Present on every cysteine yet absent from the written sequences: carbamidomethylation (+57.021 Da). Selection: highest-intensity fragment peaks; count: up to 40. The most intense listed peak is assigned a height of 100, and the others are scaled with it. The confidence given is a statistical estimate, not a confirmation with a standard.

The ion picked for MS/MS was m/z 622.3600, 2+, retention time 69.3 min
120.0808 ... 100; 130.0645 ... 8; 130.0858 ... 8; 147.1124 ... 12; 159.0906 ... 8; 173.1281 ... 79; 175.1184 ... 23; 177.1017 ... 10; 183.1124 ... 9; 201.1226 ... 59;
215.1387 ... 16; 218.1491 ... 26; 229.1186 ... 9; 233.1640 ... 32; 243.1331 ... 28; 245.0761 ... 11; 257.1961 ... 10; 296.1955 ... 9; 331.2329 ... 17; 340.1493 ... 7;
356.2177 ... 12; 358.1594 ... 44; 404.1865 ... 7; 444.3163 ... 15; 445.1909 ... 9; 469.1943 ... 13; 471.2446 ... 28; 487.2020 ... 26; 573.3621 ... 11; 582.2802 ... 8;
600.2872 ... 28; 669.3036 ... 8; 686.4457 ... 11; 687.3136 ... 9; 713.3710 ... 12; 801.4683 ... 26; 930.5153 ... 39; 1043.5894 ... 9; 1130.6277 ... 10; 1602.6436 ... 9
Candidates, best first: {"ISIEDIELIAK": "99%"}
PTMs: none
Calculated mass: 1242.7071 Da
Precursor error: -1.3 ppm
Bonds covered: 10 of 10
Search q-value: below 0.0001
Ions assigned:
m/z 130.0858: y1-NH3
m/z 147.1124: y1
m/z 173.1281: a2
m/z 183.1124: b2-H2O
m/z 201.1226: b2
m/z 215.1387: int IE-CO
m/z 218.1491: y2
m/z 229.1186: int DI
m/z 243.1331: int IE
m/z 245.0761: int ED
m/z 296.1955: b3-H2O
m/z 331.2329: y3
m/z 340.1493: int IED-H2O
m/z 356.2177: int IEL
m/z 358.1594: int IED
m/z 444.3163: y4
m/z 445.1909: int SIED
m/z 471.2446: int IEDI
m/z 487.2020: int EDIE
m/z 573.3621: y5
m/z 686.4457: y6
m/z 801.4683: y7
m/z 930.5153: y8
m/z 1043.5894: y9
m/z 1130.6277: y10

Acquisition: Conditions of this sample: material: cell pellet. The proteins had been digested by trypsin. Instrument used: Q Exactive.